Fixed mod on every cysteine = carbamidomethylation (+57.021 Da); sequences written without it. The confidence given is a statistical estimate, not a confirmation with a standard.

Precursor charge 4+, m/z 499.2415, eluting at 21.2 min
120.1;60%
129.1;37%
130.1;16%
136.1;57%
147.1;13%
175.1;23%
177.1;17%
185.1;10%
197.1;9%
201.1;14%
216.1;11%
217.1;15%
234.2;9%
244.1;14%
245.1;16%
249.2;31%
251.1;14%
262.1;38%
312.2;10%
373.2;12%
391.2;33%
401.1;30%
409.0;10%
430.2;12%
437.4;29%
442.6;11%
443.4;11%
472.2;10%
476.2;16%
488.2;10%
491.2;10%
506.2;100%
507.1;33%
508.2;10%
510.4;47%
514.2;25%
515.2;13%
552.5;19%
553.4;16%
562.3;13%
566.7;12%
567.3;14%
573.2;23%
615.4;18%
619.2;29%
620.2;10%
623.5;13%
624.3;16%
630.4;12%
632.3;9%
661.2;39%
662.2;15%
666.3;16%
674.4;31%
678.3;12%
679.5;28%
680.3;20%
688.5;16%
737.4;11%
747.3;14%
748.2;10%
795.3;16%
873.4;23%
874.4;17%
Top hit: REDIFKDDLNELDESR [confident]
Mods: none | Molecular formula: C83H132N24O33 | Precursor error: -1.0 ppm | Matched intensity: 47% | Cleavages seen: 10 of 15 | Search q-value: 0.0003 | Protein: Tubulin gamma-1 chain (gammaTub23C, P23257) | Residues whose order the peaks leave open: R1-D3, K6-D8, N10-E11
Fragment assignments:
120.1;60% imm. F
129.1;37% a1
130.1;16% ?
136.1;57% ?
147.1;13% ?
175.1;23% y1
177.1;17% ?
185.1;10% ?
197.1;9% ?
201.1;14% b3++
216.1;11% ?
217.1;15% ?
234.2;9% ?
244.1;14% y2-H2O
245.1;16% y2-NH3
249.2;31% ?
251.1;14% ?
262.1;38% y2
312.2;10% ?
373.2;12% a3 or y3-H2O
391.2;33% y3
401.1;30% b3
409.0;10% ?
430.2;12% ?
437.4;29% ?
442.6;11% ?
443.4;11% ?
472.2;10% ?
476.2;16% ?
488.2;10% y8++ or y4-H2O
491.2;10% ?
506.2;100% y4
507.1;33% y4 isotope
508.2;10% ?
510.4;47% b8++
514.2;25% b4
515.2;13% ?
552.5;19% ?
553.4;16% ?
562.3;13% ?
566.7;12% b9++
567.3;14% ?
573.2;23% ?
615.4;18% ?
619.2;29% y5
620.2;10% y5 isotope
623.5;13% ?
624.3;16% ?
630.4;12% ?
632.3;9% ?
661.2;39% b5
662.2;15% b5 isotope
666.3;16% ?
674.4;31% ?
678.3;12% ?
679.5;28% ?
680.3;20% ?
688.5;16% b11++
737.4;11% ?
747.3;14% ?
748.2;10% ?
795.3;16% ?
873.4;23% ?
874.4;17% ?

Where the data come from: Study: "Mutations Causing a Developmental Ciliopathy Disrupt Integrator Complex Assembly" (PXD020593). Species in the dataset: Drosophila melanogaster and Homo sapiens. Nuclear extracts, anti-FLAG agarose immunoprecipitation, S-Trap digestion with trypsin; nanoLC-MS/MS on C18 PepMap column, Orbitrap Fusion, positive mode top-speed DDA with ion-trap CID MS/MS, label free. Experimental condition: strain: S2. Digestion protease: trypsin. Data were collected on Orbitrap Fusion. Low-resolution MS/MS; allow 0.5 m/z on fragment masses.